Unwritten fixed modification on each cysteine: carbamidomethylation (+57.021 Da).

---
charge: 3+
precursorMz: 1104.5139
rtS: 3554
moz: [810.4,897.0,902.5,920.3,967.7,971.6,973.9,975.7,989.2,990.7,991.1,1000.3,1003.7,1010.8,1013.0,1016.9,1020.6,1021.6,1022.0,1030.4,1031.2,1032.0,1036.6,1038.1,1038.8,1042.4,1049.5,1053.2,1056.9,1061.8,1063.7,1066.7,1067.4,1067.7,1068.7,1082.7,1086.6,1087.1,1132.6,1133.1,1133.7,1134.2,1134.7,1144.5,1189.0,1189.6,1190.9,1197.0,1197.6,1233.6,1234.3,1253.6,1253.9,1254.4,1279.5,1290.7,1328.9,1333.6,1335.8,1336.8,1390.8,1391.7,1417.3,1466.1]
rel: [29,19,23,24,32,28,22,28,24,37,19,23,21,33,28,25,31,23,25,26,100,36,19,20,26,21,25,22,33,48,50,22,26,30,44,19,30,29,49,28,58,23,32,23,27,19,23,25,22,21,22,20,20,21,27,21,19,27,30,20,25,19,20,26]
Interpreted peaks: b18^2+ (1016.9); b9-NH3 or y21^2+ (1030.4); y11 (1063.7); y23^2+ (1132.6); y24^2+ or b23^2+ (1197.0); b25^2+ (1290.7); y15 (1335.8); y15 isotope (1336.8); y27^2+ (1390.8)
Match: EAENSDCLQGFQVCHSLGGGTGSGMGTLLISK via the M+1 peak
How sure: 60%
Precursor neutral mass: 3310.520 Da (M+1 peak)

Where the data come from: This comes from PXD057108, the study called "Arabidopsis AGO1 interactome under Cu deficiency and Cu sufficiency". Organism: Arabidopsis thaliana. The study searches for proteins interacting with ARGONAUTE 1 (AGO1) in Arabidopsis seedlings grown under copper deficiency or copper sufficiency. Twin-Strep-tagged AGO1 complexes from independent transgenic lines were affinity purified and identified by tandem MS, with a TST-GFP line as a control for nonspecific binding. Seedlings grown 12 days on Cu-sufficient or Cu-deficient plates; TST-AGO1 complexes purified on Strep-Tactin XT; short SDS-PAGE, in-gel trypsin digestion, C18 desalting; nanoLC C18 60 min gradient, Orbitrap Fusion positive DDA Top50 with CID ion-trap MS/MS. Sample conditions: strain: Col-0; material: seedlings; time: 12 days growth; extract: Strep-Tactin affinity purification of TST-AGO1 complexes. Digestion protease: trypsin. Instrument: Orbitrap Fusion, CID. Expect fragment mass errors of up to 0.5 m/z.